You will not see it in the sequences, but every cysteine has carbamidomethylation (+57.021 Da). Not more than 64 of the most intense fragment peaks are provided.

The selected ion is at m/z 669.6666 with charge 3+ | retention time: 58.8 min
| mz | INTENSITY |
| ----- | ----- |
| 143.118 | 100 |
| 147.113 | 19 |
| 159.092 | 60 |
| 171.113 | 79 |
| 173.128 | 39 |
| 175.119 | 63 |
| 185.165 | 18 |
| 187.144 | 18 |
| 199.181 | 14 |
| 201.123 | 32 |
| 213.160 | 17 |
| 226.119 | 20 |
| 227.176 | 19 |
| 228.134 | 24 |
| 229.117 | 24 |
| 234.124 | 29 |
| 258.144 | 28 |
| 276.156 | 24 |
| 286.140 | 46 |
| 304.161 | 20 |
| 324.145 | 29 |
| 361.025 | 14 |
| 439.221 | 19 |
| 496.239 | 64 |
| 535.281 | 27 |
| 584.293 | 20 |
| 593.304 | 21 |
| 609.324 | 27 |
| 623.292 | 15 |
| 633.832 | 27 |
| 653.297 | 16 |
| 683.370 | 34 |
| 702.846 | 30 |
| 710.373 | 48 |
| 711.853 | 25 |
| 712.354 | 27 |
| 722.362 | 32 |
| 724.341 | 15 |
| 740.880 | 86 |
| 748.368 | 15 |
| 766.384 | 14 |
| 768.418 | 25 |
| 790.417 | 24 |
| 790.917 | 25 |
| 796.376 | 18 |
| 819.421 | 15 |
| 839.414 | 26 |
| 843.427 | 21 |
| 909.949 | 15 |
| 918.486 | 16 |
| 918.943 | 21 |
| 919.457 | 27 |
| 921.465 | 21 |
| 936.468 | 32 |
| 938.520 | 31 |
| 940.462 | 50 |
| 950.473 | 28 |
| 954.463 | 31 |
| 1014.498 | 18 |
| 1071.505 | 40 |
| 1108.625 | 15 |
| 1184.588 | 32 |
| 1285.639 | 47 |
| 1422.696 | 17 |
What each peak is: {"y1": 147.113, "y2": 276.156, "y3": 439.221, "y4": 496.239, "y5": 609.324, "y6": 710.373, "y7": 839.414, "y8": 940.462, "y9": 1071.505, "y10": 1184.588, "y11": 1285.639, "y12": 1422.696, "y12++": 711.853, "y15++": 918.943, "y16++": 954.463, "b2": 171.113, "b3": 286.140, "b6": 722.362, "y12-H2O++": 702.846, "y13-NH3++": 796.376, "y15-H2O++": 909.949, "b8-H2O": 918.486, "a2": 143.118, "a3": 258.144, "internal DL-CO": 201.123, "internal DL": 229.117, "internal WH": 324.145, "immonium W": 159.092, "y12++ 13C": 712.354}
Interpretation: VADLWHTLMTETLGYEK (0.99)
Theoretical neutral mass: 2005.9819 Da | Backbone bonds with an ion: 15 of 16

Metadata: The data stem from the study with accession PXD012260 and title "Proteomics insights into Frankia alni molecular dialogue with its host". Sample origin: Frankia alni ACN14a. The proteins underwent trypsin digestion. Recorded on Q Exactive.